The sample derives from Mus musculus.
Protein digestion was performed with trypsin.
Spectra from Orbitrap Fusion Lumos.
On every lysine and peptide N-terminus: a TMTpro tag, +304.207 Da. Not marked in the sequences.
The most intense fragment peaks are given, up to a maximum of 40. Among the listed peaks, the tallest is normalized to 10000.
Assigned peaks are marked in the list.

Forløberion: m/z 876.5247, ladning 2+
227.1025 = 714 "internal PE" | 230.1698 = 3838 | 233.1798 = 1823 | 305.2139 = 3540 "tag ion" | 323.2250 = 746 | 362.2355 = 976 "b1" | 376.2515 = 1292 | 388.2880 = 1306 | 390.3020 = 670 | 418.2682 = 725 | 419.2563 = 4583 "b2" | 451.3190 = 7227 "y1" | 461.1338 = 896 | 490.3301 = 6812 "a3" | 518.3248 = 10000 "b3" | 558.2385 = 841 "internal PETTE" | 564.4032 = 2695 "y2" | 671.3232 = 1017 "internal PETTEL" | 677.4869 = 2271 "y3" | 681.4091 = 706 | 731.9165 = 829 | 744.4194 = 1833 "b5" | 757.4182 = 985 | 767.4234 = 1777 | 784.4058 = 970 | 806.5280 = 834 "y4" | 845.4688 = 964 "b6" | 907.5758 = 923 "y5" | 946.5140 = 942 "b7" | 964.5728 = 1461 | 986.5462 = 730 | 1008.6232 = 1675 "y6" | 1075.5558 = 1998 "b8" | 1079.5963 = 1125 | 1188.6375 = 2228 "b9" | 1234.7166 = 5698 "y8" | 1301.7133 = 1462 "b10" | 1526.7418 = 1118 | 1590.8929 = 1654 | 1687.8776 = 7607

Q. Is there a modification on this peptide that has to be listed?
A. Modifications to report: none.

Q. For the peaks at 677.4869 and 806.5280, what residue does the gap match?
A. Delta = 129.0411; match: glutamate (E) (residue mass 129.0426).

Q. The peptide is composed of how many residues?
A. Residues: 11.

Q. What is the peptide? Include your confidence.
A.
#1 GGVPETTELLK: 99%

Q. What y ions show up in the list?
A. y1, y2, y3, y4, y5, y6 and y8.

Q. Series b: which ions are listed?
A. b1, b2, b3, b5, b6, b7, b8, b9 and b10.